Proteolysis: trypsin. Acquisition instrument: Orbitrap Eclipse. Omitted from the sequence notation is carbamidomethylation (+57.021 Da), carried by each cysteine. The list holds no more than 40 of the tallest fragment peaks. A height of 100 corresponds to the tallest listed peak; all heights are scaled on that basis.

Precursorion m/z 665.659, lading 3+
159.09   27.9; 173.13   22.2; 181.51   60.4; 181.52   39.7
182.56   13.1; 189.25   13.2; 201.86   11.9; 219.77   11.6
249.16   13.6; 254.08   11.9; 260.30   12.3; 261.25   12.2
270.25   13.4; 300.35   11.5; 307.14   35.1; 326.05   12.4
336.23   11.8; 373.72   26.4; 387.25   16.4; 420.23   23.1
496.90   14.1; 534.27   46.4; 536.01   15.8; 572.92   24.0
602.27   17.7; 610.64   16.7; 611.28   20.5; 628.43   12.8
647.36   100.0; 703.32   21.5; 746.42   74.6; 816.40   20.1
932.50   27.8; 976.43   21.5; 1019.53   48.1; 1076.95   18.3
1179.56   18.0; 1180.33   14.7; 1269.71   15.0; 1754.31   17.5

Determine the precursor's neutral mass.
1993.955 Da, which is the difference m/z − 1.00728 multiplied by 3.

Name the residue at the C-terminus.
That is lysine (K).

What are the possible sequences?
{"GKSAACAGLCSWVINICK": "99%"}

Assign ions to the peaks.
mz,ion
159.09,imm(W)
307.14,y2+
373.72,y6++
420.23,y3+
534.27,y4+
647.36,y5+
703.32,b8+
746.42,y6+
816.40,b9+
932.50,y7+
976.43,b10+
1019.53,y8+
1179.56,y9+

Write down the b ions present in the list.
b8, b9 and b10.